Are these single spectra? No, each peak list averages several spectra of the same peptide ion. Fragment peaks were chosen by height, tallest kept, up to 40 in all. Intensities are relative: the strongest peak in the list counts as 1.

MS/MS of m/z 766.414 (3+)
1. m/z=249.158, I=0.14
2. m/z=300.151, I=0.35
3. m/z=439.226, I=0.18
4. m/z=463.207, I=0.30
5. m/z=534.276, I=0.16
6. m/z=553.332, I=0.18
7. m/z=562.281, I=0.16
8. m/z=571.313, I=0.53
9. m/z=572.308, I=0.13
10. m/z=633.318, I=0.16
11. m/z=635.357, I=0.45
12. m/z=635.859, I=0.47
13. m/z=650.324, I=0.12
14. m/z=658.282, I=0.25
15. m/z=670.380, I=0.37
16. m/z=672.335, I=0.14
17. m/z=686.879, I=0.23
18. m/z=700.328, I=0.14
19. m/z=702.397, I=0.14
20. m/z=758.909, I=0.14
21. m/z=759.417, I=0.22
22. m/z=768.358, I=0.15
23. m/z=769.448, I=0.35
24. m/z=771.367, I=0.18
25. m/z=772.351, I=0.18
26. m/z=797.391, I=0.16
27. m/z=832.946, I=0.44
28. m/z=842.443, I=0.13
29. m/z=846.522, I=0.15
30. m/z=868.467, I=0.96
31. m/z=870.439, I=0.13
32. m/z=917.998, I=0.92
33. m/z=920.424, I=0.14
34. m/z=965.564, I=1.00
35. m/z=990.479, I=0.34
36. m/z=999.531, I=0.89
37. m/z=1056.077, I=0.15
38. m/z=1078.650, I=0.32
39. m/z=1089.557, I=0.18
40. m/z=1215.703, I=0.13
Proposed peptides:
#1 GEIYVAFNTSHLPVVVGLPER - confident, 99%
Theoretical neutral mass: 2296.2216 Da; Matched intensity: 65%; Organism: Zea mays; Order not shown by the fragments: G1-E2, T9-S10, P13-V14, G17-R21
Ion assignments: 300.15 -> b3, 439.23 -> internal TSHL, 463.21 -> b4, 562.28 -> b5, 571.31 -> y5, 572.31 -> y5 13C, 633.32 -> b6, 670.38 -> y6, 702.40 -> y13²⁺, 759.42 -> y14²⁺, 769.45 -> y7, 832.95 -> y15²⁺, 868.47 -> y16²⁺, 918.00 -> y17²⁺, 965.56 -> y9, 999.53 -> y18²⁺, 1056.08 -> y19²⁺, 1078.65 -> y10, 1215.70 -> y11

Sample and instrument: The biological source of the sample is Zea mays. How were the ions fragmented? By CID.